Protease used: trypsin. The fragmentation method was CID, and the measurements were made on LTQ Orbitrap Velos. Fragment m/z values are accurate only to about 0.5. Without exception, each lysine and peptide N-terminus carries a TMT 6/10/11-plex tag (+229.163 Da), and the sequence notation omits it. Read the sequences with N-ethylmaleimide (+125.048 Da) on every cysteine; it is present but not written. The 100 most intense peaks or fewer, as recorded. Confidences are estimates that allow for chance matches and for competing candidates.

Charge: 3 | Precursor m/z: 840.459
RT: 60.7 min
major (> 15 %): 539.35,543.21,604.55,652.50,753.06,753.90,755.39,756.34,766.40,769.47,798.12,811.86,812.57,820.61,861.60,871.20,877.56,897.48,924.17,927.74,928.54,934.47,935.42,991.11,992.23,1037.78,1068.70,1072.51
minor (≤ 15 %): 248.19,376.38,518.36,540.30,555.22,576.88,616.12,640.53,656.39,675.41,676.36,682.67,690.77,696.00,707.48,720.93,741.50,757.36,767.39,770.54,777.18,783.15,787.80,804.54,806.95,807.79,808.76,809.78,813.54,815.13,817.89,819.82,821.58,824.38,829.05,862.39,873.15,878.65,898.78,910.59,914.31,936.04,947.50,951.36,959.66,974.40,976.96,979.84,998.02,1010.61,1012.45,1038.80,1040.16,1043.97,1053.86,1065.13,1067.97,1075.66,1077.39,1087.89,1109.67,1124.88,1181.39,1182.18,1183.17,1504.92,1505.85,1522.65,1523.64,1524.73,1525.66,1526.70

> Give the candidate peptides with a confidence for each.
TKEYTACELMNIYK, probability 0.99

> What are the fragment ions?
b11 2+: 934.47
b12 2+: 991.11
b8 2+: 755.39
b9 2+: 811.86
y2: 539.35
b10 2+: 877.56
y4: 766.40
y5: 897.48
b13 2+: 1072.51
y3: 652.50
b7 2+: 690.77
y4 isotope: 767.39
y2 isotope: 540.30
y6: 1010.61
b6 2+: 576.88
y1: 376.38

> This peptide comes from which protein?
Phenylalanine--tRNA ligase beta subunit (Farsb, Q9WUA2), residues 189 to 202.